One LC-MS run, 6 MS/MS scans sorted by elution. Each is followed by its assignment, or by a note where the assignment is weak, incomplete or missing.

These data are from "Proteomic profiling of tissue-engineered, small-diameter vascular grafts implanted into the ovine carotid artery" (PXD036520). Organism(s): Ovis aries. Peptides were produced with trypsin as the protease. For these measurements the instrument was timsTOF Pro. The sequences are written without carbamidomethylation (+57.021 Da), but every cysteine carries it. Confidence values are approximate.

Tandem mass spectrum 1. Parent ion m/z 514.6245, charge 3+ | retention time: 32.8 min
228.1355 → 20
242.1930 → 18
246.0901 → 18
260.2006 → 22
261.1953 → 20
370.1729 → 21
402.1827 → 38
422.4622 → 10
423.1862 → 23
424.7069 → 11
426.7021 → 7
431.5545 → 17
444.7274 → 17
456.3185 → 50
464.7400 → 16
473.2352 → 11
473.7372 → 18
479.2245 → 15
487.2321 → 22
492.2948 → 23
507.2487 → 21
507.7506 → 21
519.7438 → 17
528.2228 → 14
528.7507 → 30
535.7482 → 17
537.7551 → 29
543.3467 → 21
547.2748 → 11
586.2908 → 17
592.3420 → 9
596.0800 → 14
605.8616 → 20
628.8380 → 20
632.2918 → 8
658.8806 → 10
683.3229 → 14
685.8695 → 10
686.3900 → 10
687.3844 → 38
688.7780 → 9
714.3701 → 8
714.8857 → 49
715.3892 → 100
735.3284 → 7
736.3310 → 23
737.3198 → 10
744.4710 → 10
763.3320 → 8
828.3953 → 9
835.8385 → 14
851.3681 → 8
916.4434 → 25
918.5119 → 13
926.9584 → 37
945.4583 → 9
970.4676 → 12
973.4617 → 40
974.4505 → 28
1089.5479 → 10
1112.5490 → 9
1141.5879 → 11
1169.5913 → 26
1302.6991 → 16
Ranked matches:
1. IGGMTERMPIPVIK (confidence 99%)
Peak identities:
y2 +IK 260.2006
y4 +PV 456.3185
y10^2 592.3420
y12^2 +GM 686.3900
y13^2 +G 714.8857
b3 +IGG 228.1355
b9 973.4617
b9^2 487.2321

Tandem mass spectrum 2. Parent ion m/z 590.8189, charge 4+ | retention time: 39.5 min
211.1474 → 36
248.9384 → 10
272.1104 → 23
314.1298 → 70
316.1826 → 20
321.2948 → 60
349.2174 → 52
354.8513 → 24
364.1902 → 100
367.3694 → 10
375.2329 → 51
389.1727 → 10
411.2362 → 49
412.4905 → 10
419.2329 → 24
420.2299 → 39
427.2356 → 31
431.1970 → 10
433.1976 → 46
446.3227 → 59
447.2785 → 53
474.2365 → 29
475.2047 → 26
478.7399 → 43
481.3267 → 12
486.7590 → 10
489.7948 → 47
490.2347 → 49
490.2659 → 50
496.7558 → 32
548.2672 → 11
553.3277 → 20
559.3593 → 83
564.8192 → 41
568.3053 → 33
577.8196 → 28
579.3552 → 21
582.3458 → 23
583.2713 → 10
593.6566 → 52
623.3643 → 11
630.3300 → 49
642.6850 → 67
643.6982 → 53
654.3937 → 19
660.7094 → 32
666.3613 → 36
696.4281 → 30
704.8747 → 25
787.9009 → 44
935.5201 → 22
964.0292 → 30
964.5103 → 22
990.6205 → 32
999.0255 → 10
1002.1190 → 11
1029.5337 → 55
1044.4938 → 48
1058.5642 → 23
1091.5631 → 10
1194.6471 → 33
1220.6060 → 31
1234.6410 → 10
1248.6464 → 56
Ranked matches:
1. TVYAFSARPLAGGEPFHLASLR (confidence 90%)
Species: Ovis aries
Peak identities:
y3 +SLR 375.2329
y5 +LA 559.3593
y6 +H 696.4281
y17^3 593.6566
y18^3 +F 642.6850
y19^2 +A 999.0255
y19^3 666.3613
b3 +TVY 364.1902
b12 1234.6410

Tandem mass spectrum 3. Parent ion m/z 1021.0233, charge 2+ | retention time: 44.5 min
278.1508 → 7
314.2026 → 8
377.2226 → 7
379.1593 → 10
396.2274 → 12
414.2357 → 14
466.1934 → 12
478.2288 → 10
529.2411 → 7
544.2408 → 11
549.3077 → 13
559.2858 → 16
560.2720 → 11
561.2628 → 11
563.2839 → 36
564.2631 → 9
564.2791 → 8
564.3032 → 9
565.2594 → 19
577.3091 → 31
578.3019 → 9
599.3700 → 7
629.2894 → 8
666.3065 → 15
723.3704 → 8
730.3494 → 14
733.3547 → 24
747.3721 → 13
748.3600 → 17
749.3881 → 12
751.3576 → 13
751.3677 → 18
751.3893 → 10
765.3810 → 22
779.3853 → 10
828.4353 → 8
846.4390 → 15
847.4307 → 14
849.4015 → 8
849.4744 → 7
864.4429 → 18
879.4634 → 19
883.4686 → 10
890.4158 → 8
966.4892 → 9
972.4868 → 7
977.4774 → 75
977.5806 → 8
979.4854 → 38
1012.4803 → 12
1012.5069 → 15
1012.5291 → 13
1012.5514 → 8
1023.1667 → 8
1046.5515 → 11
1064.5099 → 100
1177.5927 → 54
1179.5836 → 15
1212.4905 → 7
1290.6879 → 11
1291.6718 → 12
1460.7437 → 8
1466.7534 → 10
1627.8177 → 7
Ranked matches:
1. VVSQYSSLLSPMSVDAVMK (confidence 99%)
Peak identities:
y2 +MK 278.1508
y3 +V 377.2226
y5 +DA 563.2839
y7 +SV 749.3881
y9 +PM 977.4774
y10 +S 1064.5099
y11 +L 1177.5927
y12 +L 1290.6879
y15 +YSS 1627.8177
b4 414.2357
b5 +Y 577.3091
b7 +SS 751.3576
b8 +L 864.4429
b4-18 396.2274
b5-18 559.2858
b5-17 560.2720
b7-18 733.3547
b8-18 846.4390
b8-17 847.4307
b10-18 1046.5515
b14-18 1460.7437
a7 723.3704
p-17^2 1012.5069
int(SQY) 379.1593
int(SQYS) 466.1934
int(VSQY) 478.2288

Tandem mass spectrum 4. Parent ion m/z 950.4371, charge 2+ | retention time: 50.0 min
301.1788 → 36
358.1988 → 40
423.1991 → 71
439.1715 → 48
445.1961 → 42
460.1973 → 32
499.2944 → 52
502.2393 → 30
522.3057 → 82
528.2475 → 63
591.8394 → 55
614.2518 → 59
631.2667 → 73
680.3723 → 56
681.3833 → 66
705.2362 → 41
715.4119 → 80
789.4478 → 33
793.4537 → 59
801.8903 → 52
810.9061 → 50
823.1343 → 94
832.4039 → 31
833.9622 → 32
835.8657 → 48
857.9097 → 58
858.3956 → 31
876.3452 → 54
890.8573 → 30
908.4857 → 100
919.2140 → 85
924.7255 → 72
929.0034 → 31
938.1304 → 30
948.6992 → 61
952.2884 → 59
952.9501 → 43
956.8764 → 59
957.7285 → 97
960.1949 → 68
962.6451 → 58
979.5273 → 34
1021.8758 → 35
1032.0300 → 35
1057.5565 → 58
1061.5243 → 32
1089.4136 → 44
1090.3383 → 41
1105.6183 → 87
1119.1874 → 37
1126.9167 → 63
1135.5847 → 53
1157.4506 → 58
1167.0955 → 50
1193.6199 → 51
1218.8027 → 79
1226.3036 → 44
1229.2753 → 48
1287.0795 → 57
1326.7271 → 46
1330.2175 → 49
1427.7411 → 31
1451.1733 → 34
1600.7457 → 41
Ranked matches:
1. WLSDECMNAIASFLSR (confidence 90%)
Peak identities:
y4 522.3057
y6 +AS 680.3723
y7 +I 793.4537
b4 502.2393
b5 +E 631.2667
b9-18 1089.4136

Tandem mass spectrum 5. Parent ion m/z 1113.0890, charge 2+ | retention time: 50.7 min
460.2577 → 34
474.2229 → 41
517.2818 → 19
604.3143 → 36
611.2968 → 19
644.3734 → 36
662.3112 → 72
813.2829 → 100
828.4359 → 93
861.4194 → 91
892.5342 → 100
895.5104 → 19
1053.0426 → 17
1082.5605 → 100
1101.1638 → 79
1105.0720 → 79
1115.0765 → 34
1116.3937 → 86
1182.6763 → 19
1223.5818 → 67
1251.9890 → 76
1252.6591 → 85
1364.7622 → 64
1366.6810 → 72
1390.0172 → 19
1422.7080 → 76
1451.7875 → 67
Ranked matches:
1. FIQAWQSLPDFGISYVVVR (confidence 60%)
Peak identities:
y8 892.5342
y12 1364.7622
y13 +S 1451.7875
b4 460.2577
b7 +WQS 861.4194

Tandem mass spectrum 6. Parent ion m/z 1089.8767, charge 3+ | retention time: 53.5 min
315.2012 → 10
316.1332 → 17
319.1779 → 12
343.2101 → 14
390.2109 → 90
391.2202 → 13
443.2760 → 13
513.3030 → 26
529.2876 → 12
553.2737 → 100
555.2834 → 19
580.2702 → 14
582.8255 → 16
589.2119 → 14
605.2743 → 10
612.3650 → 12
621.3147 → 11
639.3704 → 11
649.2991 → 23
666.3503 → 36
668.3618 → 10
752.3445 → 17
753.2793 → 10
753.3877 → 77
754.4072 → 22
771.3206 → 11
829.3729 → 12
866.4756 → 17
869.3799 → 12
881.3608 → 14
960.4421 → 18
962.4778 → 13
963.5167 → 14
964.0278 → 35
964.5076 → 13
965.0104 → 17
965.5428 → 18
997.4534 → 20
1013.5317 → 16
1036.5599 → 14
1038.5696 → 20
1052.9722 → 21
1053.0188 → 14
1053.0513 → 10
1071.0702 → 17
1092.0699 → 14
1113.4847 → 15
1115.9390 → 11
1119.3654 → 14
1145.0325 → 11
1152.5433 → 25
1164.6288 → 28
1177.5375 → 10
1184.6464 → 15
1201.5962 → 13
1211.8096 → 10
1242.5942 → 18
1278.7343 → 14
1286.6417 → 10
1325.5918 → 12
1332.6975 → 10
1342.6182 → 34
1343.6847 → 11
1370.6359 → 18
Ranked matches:
1. MTQIMFETFNVPAM[+15.9949]YVAIQAVLSLYASGR (confidence 90%)
Peak identities:
y3 +SGR 319.1779
y4 +A 390.2109
y5 +Y 553.2737
y6 +L 666.3503
y7 +S 753.3877
y8 +L 866.4756
y9 +V 965.5428
y10 +A 1036.5599
y11 +Q 1164.6288
y11^2 582.8255
y12^2 +I 639.3704
y18^2 963.5167
b5 605.2743
b6 +F 752.3445
b11 1342.6182
b11-17 1325.5918
int(PAM[+15.9949]) 316.1332
int(PAM[+15.9949]YVA) 649.2991